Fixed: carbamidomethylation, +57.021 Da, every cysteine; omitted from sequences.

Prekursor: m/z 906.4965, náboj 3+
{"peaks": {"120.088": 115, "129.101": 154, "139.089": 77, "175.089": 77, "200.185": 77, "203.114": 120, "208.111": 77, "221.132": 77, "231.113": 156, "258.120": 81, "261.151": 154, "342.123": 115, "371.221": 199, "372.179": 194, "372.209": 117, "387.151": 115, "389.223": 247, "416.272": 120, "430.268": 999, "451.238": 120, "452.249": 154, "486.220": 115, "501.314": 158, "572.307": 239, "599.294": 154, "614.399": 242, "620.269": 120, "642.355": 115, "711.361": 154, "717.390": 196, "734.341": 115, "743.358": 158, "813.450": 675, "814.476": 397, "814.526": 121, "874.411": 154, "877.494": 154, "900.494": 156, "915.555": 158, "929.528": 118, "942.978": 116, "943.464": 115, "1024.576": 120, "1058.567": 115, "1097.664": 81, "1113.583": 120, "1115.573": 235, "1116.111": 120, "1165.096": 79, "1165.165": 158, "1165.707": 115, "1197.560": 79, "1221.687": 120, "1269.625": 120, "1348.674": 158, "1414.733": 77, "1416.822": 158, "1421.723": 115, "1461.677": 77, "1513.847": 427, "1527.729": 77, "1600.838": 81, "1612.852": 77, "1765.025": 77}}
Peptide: QFLVTASNSQKPSDSVLTSLLAPVSK - probable, 90%
Modified residues: none | Chemical formula: C120H201N31O40 | Calculated mass: 2716.4647 Da | Precursor error: +1.1 ppm | Explained intensity: 36% | Cleavages seen: 9 of 25 | Residues whose order the peaks leave open: Q1-F2, V4-K11, S13-L17, S19-L20, P23-K26
Fragment matches:
* 430.268 = y4+
* 501.314 = y5+
* 614.399 = y6+
* 814.526 = y8+
* 915.555 = y9+
* 1416.822 = y14+
* 1513.847 = y15+
* 1165.165 = y23++
* 1221.687 = y24++
* 389.223 = b3+
* 258.120 = b2-H2O+
* 572.307 = b5-NH3+
* 642.355 = b6-H2O+
* 743.358 = b14-H2O++
* 900.494 = precursor-H2O+++
* 486.220 = PSDSV internal

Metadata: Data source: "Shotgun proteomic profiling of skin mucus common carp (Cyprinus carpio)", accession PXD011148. The sample was prepared from Cyprinus carpio. Recorded for this sample: material: skin mucus; treatment: Ichthyophthirius multifiliis exposure by cohabitation; time: 1 day post-exposure; group: exposed 1 day. Digestion of the proteins employed trypsin. Which instrument? TripleTOF 5600.